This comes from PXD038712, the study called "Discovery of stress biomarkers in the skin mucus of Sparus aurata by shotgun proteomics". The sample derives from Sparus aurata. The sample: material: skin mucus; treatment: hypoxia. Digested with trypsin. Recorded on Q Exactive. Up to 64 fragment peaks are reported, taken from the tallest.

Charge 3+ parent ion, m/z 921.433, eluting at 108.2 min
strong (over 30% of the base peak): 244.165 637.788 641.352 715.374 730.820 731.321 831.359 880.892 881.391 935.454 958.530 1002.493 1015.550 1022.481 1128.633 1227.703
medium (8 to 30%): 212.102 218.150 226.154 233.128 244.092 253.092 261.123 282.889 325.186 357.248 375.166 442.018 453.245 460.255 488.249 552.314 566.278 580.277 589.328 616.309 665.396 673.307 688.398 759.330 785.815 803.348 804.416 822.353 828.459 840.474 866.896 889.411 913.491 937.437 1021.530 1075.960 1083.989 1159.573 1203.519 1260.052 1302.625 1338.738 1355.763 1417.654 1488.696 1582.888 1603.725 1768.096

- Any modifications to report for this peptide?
  Reportable modification: yes; carbamidomethylation on C18.

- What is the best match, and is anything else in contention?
  * RWQGIYMSHDADGSGVIC[Carbamidomethyl]DQELPK	0.90

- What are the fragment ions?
  y2-H2O at 226.154, internal DQ at 244.092, y2 at 244.165, internal HD at 253.092, y3 at 357.248, b9++ at 580.277, b10++ at 637.788, b5 at 641.352, b11++ at 673.307, b12++ at 730.820, b12++ isotope at 731.321, b13++ at 759.330, b6 at 804.416, b15-H2O++ at 822.353, b15++ at 831.359, b16++ at 880.892, b16++ isotope at 881.391, y7 at 889.411, b7 at 935.454, b17++ at 937.437, y8 at 1002.493, b8 at 1022.481, b21++ at 1203.519, b22++ at 1260.052, y12 at 1302.625, y13 at 1417.654, y14 at 1488.696, y15 at 1603.725
Apparently also in the isolation window: YPNLQVIGGNVVTAAQAK/2 at m/z 922.01, with y2 at 218.150, b2 at 261.123, b3 at 375.166, b4 at 488.249, y6 at 589.328, b5 at 616.309, y7 at 688.398, b6 at 715.374, b7 at 828.459, y10 at 958.530, y11 at 1015.550, y12 at 1128.633, y13 at 1227.703, y14 at 1355.763, y16 at 1582.888